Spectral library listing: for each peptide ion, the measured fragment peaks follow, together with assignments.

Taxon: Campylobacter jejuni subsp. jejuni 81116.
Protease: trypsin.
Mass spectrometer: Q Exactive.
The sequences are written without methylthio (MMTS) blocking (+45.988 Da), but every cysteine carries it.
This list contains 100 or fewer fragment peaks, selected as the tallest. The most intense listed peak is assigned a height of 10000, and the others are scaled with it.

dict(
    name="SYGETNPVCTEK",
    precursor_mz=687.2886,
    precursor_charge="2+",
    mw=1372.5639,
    mass=[102.0554, 107.0493, 110.0717, 112.0804, 116.0693, 119.0492, 120.0807, 126.0551, 130.0788, 136.0757, 141.0758, 147.1160, 153.0970, 160.0755, 167.0897, 169.1314, 171.0885, 175.1180, 178.0851, 181.0930, 183.1245, 185.1168, 187.0802, 193.0965, 195.0885, 197.1275, 203.0962, 213.0926, 217.1130, 221.0926, 223.1076, 229.1080, 231.0969, 233.0598, 235.1145, 240.1340, 245.0952, 251.1001, 258.1449, 268.1666, 278.1347, 288.1631, 308.1238, 311.1711, 314.1706, 346.1219, 377.2024, 447.1725, 526.2036, 530.1914, 574.8052, 581.2602, 590.2795, 594.1896, 606.8055, 624.3315, 638.8045, 656.3403, 683.4198, 722.3207, 798.4481, 836.3623, 885.4810, 937.4106, 968.5183, 1032.5135, 1066.4554, 1105.4589, 1115.5522, 1123.4747],
    I=[280, 127, 553, 106, 112, 168, 264, 153, 573, 2822, 189, 832, 408, 501, 246, 951, 222, 865, 1348, 479, 119, 238, 941, 104, 201, 760, 157, 303, 695, 249, 10000, 117, 151, 143, 314, 113, 637, 1549, 399, 213, 176, 544, 1027, 230, 836, 309, 637, 160, 1932, 472, 768, 182, 334, 417, 2742, 392, 2235, 833, 3943, 3540, 417, 850, 745, 1181, 822, 637, 365, 278, 694, 2449],
    ion=["Imm-E", "", "", "", "", "", "", "", "", "Imm-Y", "", "", "", "", "", "int PV-28", "", "", "", "", "", "", "", "int YG-28", "", "int PV", "", "", "", "int YG", "a2", "", "int ET", "", "", "", "", "b2", "y2-18", "", "", "", "b3", "int NPV", "", "", "y3", "int PVCT", "y4", "", "", "", "", "", "", "", "", "", "", "y6", "", "y7", "", "y8", "", "", "y9", "y10-18", "", "y10"]
)
Est. probability: 99%

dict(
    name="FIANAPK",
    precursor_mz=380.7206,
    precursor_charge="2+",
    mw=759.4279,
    mass=[103.0546, 110.0709, 112.0814, 116.0708, 120.0810, 128.0532, 129.1005, 130.0802, 136.0769, 141.0855, 146.0621, 147.1095, 166.0686, 169.0870, 171.0930, 173.0991, 175.1163, 186.0903, 192.0800, 197.1073, 199.1081, 201.0907, 209.1077, 212.1187, 217.1263, 223.1254, 226.1470, 233.1643, 235.1232, 244.1652, 251.1350, 257.1296, 261.1588, 299.1714, 315.2029, 412.2188, 429.2465, 483.2572, 500.2826, 603.3142, 613.3663],
    I=[614, 3127, 349, 410, 10000, 347, 3025, 1299, 889, 550, 3586, 1862, 457, 497, 136, 366, 826, 1090, 287, 195, 250, 582, 970, 213, 228, 194, 1124, 2380, 716, 5034, 194, 482, 230, 296, 983, 270, 284, 228, 2490, 196, 746],
    ion=["", "", "", "", "Imm-F", "", "y1-18", "", "", "", "", "", "", "", "", "", "", "", "", "", "", "", "", "", "", "", "", "a2", "", "y2", "", "", "b2", "int IAN", "y3", "y4-17", "y4", "y5-17", "y5", "", "y6"]
)
Est. probability: 99%